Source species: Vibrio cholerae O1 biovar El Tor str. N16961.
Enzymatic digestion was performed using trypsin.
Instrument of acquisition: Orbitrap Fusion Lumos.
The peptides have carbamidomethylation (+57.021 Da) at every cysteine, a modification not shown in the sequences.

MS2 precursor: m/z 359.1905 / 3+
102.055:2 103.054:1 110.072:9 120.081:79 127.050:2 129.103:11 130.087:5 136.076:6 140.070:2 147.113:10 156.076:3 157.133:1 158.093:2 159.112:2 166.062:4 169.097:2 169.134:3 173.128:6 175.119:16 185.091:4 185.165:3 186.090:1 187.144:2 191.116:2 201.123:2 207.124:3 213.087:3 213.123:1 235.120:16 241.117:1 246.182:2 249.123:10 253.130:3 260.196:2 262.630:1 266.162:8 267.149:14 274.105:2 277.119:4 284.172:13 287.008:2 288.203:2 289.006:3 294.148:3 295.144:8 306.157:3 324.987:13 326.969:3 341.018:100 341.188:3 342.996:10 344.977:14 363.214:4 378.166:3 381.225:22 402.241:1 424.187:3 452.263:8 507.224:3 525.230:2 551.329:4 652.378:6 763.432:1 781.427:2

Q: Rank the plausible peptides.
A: FFETVAPHK [almost certain]

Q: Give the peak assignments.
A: 120.081 is imm(F), 381.225 is y3+, 267.149 is a2+, 284.172 is y2+, 129.103 is y1-H2O+, 147.113 is y1+, 110.072 is imm(H), 266.162 is y2-H2O+, 452.263 is y4+, 295.144 is b2+, 652.378 is y6+, 130.087 is y1-NH3+, 551.329 is y5+, 363.214 is y3-H2O+, 306.157 is internal APH, 424.187 is b3+, 507.224 is b4-H2O+, 378.166 is internal FET, 102.055 is imm(E), 191.116 is y3++, 525.230 is b4+, 781.427 is y7+

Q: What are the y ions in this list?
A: y1, y2, y3, y4, y5, y6 and y7.

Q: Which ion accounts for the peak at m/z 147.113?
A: The peak at m/z 147.113 belongs to y1+, i.e. the last residue (K), charge 1+.

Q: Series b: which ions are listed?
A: b2, b3 and b4.

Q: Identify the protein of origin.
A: serine-type D-Ala-D-Ala carboxypeptidase (VC_0947, Q9KTF5), residues 281 to 289.